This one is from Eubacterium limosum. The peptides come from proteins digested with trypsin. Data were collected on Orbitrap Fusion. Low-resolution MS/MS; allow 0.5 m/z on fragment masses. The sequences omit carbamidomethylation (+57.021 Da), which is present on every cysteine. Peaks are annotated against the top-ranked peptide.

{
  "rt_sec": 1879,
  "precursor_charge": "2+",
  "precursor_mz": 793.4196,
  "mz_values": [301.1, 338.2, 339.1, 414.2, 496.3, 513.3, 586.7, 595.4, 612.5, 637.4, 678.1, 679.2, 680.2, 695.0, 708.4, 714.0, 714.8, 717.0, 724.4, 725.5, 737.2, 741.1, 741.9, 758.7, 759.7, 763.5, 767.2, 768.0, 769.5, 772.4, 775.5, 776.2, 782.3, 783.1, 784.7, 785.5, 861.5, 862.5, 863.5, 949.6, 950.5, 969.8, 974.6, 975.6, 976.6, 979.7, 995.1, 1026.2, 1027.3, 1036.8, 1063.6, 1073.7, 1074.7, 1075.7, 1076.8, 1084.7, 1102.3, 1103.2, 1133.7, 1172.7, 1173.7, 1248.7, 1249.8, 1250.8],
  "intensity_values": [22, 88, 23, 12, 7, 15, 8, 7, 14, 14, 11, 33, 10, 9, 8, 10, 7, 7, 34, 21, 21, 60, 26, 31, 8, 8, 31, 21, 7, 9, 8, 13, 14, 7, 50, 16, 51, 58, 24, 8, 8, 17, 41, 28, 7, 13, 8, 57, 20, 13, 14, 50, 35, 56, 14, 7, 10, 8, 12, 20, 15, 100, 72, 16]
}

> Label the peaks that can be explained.
- 1248.7: b12
- 338.2: y2
- 1249.8: b12 isotope
- 862.5: b8
- 861.5: y7
- 1073.7: y9
- 784.7: prec-H2O++
- 974.6: y8
- 1074.7: y9 isotope
- 724.4: y6
- 679.2: y12++
- 975.6: y8 isotope
- 863.5: b8 isotope
- 301.1: b3
- 725.5: b7
- 1172.7: y10
- 513.3: b5
- 1173.7: y10 isotope
- 637.4: y5
- 612.5: b6
- 414.2: b4
- 1133.7: b11
- 708.4: b7-NH3
- 949.6: b9
- 496.3: b5-NH3
- 595.4: b6-NH3

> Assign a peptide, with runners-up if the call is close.
NDALVVLHSALDYR 99%

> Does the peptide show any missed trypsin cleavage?
There are none.